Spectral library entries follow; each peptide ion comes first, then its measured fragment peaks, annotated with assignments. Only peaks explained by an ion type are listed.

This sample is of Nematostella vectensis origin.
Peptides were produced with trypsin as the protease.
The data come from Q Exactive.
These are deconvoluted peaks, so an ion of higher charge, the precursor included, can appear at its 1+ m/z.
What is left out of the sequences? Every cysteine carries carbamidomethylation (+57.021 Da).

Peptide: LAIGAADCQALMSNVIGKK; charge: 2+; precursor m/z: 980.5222
147.1131 21 y1
157.1338 17 a2
185.1284 32 b2
242.1498 25 internal-AIG
313.1871 47 internal-QAL
332.2286 55 y3
355.2339 11 b4
384.2243 20 internal-NVIG
398.2766 13 internal-VIGK
445.3145 37 y4
658.4297 7 y6
745.4576 39 y7
876.4984 52 y8
989.5838 48 y9
1060.6229 46 y10
1188.6783 26 y11
1348.7064 28 y12
1463.7313 30 y13
1534.7701 71 y14
1605.8115 19 y15
1662.8279 100 y16
1758.8933 12 y17-NH3
1775.9114 76 y17
Probability: 99%

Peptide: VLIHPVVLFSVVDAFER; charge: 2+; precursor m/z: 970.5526
169.1337 2 internal-PV-CO
175.1191 6 y1
185.1649 4 a2
197.1281 2 internal-PV
213.1601 8 b2
223.1556 5 internal-IH-CO
235.1187 5 internal-HP
251.1498 6 internal-IH
296.1967 3 internal-PVV
326.2431 2 b3
334.1389 2 internal-DAF
364.2342 2 internal-LIH
435.3073 18 a4
463.3028 27 b4
522.2668 14 y4
659.4235 2 b6
739.4011 2 y13^2+
758.4916 3 b7
864.4763 1 y15^2+
871.5750 2 b8
922.4661 4 y8
1069.5284 9 y9
1182.6129 9 y10
1281.6823 7 y11
1380.7513 7 y12
1477.8030 100 y13
1596.8528 24 y14-H2O
1614.8629 20 y14
1940.0978 57 prec
Probability: 99%

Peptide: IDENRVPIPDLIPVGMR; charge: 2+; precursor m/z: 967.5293
158.0921 2 y1-NH3
175.1191 18 y1
254.1494 1 internal-PVG
542.2760 7 y5-NH3
559.3021 9 y5
611.2813 2 b5-NH3
628.3054 8 b5
710.3488 3 b6-NH3
727.3710 6 b6
785.4695 45 y7
937.5037 3 b8
997.5546 7 y9
1149.5885 34 b10
1207.6854 24 y11
1262.6681 3 b11
1306.7574 5 y12
1347.7552 3 a12
1375.7610 10 b12
1576.8969 40 y14
1687.9344 11 y15-H2O
1705.9417 100 y15
1759.9355 2 b16
Probability: 99%

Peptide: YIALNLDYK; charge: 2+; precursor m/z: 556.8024
84.0814 36 imm. K-NH3
86.0969 100 imm. L/I
87.0558 5 imm. N
101.1079 4 imm. K
129.1023 61 y1-H2O
130.0864 9 y1-NH3
136.0757 97 imm. Y
147.1128 20 y1
157.1335 4 internal-IA-CO
185.1284 3 internal-IA
200.1396 4 internal-LN-CO
228.1341 10 internal-LN
249.1597 78 a2
277.1544 20 b2
299.1713 8 internal-ALN
310.1758 14 y2
341.2172 8 internal-LNL
343.1611 3 internal-NLD
348.1921 5 b3
425.1999 4 y3
538.2888 3 y4
652.3318 9 y5
765.4106 9 y6
836.4498 57 y7
949.5335 3 y8
966.5001 3 b8
Probability: 99%

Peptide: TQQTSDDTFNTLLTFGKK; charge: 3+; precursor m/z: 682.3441
147.1128 9 y1
186.1237 10 internal-GK
202.1183 8 a2
212.1029 13 b2-H2O
213.0874 7 b2-NH3
215.1387 4 internal-TL
216.0969 5 internal-NT
230.1134 62 b2
262.1190 4 internal-FN
275.2073 4 y2
332.2289 15 y3
333.1912 4 internal-FGK
341.1448 4 b3-NH3
358.1722 9 b3
419.1409 6 internal-TSDD
479.2979 21 y4
580.3456 38 y5
584.8396 3 y10^2+
692.8762 7 y12^2+
693.4310 49 y6
758.2916 5 b7-H2O
806.5134 27 y7
835.4327 3 y15-H2O^2+
859.3369 5 b8-H2O
907.5607 17 y8
1003.5940 4 y9-H2O
1004.5782 10 y9-NH3
1021.6016 49 y9
1168.6770 22 y10
1269.7179 18 y11
1499.7776 12 y13
1568.7902 7 y14-H2O
1586.8051 29 y14
1687.8529 41 y15
1797.8892 100 y16-H2O
1815.9019 18 y16
1925.9559 4 y17-H2O
Probability: 99%